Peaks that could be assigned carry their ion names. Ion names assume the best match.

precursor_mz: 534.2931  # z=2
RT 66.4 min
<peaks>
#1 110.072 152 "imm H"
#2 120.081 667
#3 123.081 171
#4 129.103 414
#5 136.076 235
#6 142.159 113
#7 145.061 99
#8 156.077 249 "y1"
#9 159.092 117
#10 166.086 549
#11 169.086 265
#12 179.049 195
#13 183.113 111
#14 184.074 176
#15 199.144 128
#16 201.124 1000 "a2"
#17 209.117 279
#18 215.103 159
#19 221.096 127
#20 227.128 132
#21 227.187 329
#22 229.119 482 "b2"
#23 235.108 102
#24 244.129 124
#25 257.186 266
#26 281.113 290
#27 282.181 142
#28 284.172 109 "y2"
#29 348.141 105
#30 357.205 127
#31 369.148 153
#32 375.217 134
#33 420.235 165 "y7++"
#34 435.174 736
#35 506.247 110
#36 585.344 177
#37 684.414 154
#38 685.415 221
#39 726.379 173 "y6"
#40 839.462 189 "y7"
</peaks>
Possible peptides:
1. DILDVLDKH (98%)
Precursor error: +5.4 ppm
Share of listed intensity explained: 26%
Bonds covered: 4 of 8
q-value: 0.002
From protein: 14-3-3 protein epsilon (Ywhae, P62259)
Protein's organism: Mus musculus
Residues whose order the peaks leave open: D1-I2, D4-D7

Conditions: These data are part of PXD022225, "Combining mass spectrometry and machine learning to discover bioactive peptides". The sample derives from Mus musculus. Conditions of this sample: material: brain; strain: C57BL/KS; genotype: Lepr db/+; health: lean control; time: age 15 weeks. No protease digestion was performed before the peptides were measured. The fragmentation method was HCD.